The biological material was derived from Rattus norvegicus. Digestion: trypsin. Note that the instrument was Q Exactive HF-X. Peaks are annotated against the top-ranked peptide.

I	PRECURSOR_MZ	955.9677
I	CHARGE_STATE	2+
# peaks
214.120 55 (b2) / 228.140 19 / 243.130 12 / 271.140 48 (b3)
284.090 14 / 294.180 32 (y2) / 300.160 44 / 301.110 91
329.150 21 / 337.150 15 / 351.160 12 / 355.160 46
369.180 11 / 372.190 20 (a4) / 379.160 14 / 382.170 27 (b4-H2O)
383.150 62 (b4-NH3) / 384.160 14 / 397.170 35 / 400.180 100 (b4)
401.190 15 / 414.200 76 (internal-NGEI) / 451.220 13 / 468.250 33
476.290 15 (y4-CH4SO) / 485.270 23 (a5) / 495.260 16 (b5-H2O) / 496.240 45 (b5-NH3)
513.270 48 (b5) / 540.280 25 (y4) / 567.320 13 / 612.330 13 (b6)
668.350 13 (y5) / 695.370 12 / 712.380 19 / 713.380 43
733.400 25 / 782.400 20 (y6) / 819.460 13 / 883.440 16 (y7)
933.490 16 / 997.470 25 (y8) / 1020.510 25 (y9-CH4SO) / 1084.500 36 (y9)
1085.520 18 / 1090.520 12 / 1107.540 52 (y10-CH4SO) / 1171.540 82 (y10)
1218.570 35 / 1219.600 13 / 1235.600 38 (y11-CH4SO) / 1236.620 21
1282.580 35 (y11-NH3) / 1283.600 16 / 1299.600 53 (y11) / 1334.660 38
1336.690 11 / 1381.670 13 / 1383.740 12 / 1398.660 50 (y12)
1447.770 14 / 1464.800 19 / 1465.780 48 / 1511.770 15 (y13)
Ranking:
#1 VNGEIVQSSNTNQM[+15.9949]VFK | 0.99
Chemical formula: C80H131N23O29S
Calculated mass: 1909.9204 Da
Precursor mass error: +0.2 ppm
Cleavages seen: 13 of 16
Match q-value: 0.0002
Precursor neutral mass: 1909.921 Da